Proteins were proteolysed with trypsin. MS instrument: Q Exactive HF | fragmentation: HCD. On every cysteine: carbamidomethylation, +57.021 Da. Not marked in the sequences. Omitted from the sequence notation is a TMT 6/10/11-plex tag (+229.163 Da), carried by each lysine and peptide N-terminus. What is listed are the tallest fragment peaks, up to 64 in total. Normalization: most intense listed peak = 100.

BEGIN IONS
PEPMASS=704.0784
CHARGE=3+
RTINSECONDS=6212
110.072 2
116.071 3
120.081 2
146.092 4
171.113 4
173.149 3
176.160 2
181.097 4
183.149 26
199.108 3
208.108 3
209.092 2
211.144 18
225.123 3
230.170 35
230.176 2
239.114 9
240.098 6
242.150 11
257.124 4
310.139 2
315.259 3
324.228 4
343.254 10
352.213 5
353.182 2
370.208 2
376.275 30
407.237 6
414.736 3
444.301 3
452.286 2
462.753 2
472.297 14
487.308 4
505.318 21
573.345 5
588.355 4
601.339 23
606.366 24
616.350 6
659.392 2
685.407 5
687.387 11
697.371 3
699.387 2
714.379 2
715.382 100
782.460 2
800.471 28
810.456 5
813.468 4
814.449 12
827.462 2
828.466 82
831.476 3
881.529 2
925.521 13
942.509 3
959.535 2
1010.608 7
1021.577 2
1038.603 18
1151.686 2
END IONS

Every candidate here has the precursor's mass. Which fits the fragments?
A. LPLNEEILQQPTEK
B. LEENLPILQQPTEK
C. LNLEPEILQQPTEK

Answer: B, LEENLPILQQPTEK. Number of matched b and y ions: 10 for A, 14 for B and 11 for C.

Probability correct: 0.99
What each peak is: 715.382: b4, 828.466: b5, 230.170: whole tag, 376.275: y1, 800.471: a5, 183.149: internal-LP-CO, 606.366: y3, 601.339: b3, 505.318: y2, 1038.603: b7, 211.144: internal-LP, 472.297: b2, 925.521: b6, 814.449: y5-NH3, 242.150: internal-LQ, 687.387: a4, 343.254: b1, 1010.608: a7, 407.237: y5-H2O++, 685.407: y4-H2O, 810.456: b5-H2O, 573.345: a3, 352.213: y4++, 487.308: y2-H2O, 171.113: internal-PT-CO, 181.097: internal-PT-H2O, 324.228: internal-LPI, 257.124: internal-QQ, 588.355: y3-H2O, 813.468: y5-H2O, 315.259: a1, 831.476: y5, 697.371: b4-H2O, 444.301: a2, 942.509: y6-NH3, 199.108: internal-PT, 1151.686: b8, 452.286: internal-PILQ, 370.208: internal-LQQ, 1021.577: b7-NH3, 959.535: y6